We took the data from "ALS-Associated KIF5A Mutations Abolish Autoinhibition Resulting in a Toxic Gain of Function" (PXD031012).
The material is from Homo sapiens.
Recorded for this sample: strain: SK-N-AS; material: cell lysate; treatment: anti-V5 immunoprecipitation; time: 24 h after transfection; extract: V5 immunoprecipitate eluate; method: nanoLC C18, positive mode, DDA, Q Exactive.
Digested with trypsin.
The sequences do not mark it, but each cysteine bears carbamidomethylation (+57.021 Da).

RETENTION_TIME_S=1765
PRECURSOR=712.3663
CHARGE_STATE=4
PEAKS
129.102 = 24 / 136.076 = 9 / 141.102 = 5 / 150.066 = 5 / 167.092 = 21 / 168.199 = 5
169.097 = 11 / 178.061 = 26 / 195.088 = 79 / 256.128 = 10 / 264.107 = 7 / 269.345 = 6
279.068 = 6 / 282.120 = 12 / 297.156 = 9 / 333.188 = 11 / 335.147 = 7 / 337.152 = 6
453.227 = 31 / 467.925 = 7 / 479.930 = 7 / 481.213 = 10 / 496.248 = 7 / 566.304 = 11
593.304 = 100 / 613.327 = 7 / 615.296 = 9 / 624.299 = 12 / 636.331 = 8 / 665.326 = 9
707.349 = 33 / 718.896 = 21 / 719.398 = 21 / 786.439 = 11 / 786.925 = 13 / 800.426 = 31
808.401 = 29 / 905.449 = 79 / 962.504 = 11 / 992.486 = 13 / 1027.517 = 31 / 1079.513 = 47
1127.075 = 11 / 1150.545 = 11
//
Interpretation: GHSAQIAKPVRPGHYPASSPTNPYGTR
Confidence: secure, 99%
Alternative assignments: none
Mods: none | Chemical formula: C125H192N40O37 | Theoretical neutral mass: 2845.4372 Da | Matched intensity: 84% | Precursor neutral mass: 2845.436 Da | Order not shown by the fragments: G1-H2, A4-Q5, P9-H14, G25-R27
Assigned peaks: {"136.076": "Y immonium", "141.102": "internal-PA-CO", "167.092": "a2+", "169.097": "internal-PA", "195.088": "b2+", "256.128": "internal-PAS", "264.107": "b3-H2O+", "282.120": "b3+", "297.156": "y5++", "333.188": "y3+", "335.147": "b4-H2O+", "453.227": "y8++", "481.213": "b5+", "496.248": "y4+", "566.304": "b16+++", "593.304": "y5+", "615.296": "y12-H2O++", "624.299": "y12++", "665.326": "b7+", "707.349": "y6+", "718.896": "b14++", "719.398": "b14++ M+1", "800.426": "b15++", "808.401": "y7+", "905.449": "y8+", "962.504": "b19-H2O++", "992.486": "y9+", "1027.517": "y19++", "1079.513": "y10+", "1127.075": "y21++", "1150.545": "y11+"}